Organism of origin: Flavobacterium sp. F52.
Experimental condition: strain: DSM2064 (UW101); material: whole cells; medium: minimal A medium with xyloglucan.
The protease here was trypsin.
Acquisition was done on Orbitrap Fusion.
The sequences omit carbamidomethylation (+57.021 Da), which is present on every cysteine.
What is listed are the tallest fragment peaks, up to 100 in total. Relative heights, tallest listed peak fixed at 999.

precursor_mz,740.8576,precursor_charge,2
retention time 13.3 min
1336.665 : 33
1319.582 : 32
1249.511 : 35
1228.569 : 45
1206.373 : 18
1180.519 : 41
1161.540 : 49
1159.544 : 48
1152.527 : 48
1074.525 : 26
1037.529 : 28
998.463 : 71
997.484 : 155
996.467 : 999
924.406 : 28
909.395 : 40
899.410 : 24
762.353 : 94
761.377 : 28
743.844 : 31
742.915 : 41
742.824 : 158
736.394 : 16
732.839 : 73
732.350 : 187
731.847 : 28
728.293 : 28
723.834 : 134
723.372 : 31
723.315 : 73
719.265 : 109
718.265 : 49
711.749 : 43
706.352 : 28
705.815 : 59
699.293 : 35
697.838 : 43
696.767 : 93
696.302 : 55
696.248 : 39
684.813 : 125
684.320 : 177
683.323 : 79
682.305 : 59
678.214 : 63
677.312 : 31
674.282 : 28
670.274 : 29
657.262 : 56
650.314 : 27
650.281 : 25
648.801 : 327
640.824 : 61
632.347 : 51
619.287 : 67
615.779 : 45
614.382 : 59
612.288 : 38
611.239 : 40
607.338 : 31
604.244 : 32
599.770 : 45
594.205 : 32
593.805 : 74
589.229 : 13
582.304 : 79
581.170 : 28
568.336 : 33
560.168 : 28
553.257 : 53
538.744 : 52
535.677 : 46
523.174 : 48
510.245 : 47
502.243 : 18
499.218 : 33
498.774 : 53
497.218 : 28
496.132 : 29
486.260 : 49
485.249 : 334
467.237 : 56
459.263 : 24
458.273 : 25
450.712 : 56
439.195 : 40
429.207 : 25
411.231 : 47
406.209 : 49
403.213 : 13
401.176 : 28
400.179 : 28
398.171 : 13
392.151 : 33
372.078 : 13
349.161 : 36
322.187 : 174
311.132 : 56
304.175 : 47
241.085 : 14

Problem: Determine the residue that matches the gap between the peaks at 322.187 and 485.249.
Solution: Peak-to-peak difference 163.062; matches tyrosine (Y), residue mass 163.063.

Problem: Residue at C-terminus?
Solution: It is arginine (R).

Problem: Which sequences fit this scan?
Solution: LAHYPHNENMVR
Chance of being right: 99%

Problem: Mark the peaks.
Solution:
m/z 304.175: b3-H2O
m/z 322.187: b3
m/z 349.161: internal-PHN
m/z 467.237: b4-H2O
m/z 485.249: b4
m/z 502.243: y4-NH3
m/z 538.744: b9²⁺
m/z 582.304: b5
m/z 648.801: y10²⁺
m/z 684.320: y11²⁺
m/z 731.847: prec-H2O²⁺
m/z 732.350: prec-NH3²⁺
m/z 762.353: y6
m/z 899.410: y7
m/z 996.467: y8
m/z 1159.544: y9

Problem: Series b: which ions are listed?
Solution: b3, b4, b5 and b9.

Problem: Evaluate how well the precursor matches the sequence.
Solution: Against the calculated m/z of 740.8593, the error is -2.3 ppm.